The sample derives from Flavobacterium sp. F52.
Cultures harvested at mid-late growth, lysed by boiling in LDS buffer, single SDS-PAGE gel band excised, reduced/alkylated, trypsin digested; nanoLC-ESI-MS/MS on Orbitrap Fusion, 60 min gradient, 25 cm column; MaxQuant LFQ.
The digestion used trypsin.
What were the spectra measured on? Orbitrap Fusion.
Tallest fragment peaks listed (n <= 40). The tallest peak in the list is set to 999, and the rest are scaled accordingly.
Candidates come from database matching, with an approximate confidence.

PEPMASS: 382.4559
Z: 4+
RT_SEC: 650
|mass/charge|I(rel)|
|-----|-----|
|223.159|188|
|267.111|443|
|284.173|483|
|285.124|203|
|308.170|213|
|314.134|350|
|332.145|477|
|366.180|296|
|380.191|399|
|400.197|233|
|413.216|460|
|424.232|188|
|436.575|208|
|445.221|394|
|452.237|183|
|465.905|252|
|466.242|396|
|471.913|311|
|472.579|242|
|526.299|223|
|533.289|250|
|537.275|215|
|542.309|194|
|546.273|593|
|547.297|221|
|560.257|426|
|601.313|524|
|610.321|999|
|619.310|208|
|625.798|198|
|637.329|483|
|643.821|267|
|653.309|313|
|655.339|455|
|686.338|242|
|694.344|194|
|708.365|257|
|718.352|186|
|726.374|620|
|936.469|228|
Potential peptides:
- IGHHIDKAEIEHK (confidence 99%)
Modifications: none
Calculated mass: 1525.8001 Da
Intensity explained: 47%
Neutral mass: 1525.794 Da
Residues the ladder does not order: G2-H3, H4-K7, H12-K13
Fragment matches: y_2+ +HK = 284.173 | y_3+ +E = 413.216 | y_4+ +I = 526.299 | y_5+ +E = 655.339 | y_6+ +A = 726.374 | y_10++ = 610.321 | y_12+++ +GH = 471.913 | b_3+ +IGH = 308.170 | y_5-H2O+ = 637.329 | y_6-H2O+ = 708.365 | y_9-NH3++ = 533.289 | y_10-H2O++ = 601.313 | GHH internal = 332.145 | IEH internal = 380.191